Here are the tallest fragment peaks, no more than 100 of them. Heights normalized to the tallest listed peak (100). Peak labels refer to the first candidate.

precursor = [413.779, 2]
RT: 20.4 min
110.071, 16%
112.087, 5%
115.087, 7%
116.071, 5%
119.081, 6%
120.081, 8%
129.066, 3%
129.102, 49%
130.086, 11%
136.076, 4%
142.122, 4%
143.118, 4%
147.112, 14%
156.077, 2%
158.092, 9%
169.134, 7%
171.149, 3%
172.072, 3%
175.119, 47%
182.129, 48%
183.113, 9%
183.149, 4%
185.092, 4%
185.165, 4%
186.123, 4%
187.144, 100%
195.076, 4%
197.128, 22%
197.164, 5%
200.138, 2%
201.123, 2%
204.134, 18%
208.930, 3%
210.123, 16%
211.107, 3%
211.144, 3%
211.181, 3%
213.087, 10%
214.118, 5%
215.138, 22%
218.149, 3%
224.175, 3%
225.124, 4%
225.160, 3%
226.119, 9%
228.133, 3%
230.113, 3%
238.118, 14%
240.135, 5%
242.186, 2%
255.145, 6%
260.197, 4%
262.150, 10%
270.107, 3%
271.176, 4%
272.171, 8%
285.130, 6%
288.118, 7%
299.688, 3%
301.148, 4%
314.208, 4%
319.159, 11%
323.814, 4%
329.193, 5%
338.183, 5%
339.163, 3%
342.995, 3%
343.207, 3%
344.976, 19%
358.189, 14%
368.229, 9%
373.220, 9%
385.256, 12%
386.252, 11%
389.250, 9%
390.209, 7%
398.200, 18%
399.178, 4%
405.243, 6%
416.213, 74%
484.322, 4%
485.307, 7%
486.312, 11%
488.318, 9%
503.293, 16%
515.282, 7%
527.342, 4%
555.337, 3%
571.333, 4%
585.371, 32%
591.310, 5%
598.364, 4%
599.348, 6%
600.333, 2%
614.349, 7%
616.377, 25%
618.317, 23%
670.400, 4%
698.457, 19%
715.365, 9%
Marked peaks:
- 175.119: y1 +R
- 385.256: y3 +PL
- 484.322: y4 +V
- 585.371: y5 +T
- 698.457: y6 +L
- 242.186: b2 +KL
- 158.092: y1-NH3
- 271.176: y2-NH3
- 368.229: y3-NH3
- 224.175: b2-H2O
- 225.160: b2-NH3
- 112.087: imm. R-NH3
Best match: KLTVPLR
Estimated confidence: 0.90
Other candidates: n/a
Modified residues: none
Elemental formula: C38H71N11O9
Precursor neutral mass: 825.543 Da
Stretches of unproven order: P5-L6

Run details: Enzymatic digestion was performed using trypsin. The fragmentation method was HCD, and the measurements were made on Q Exactive.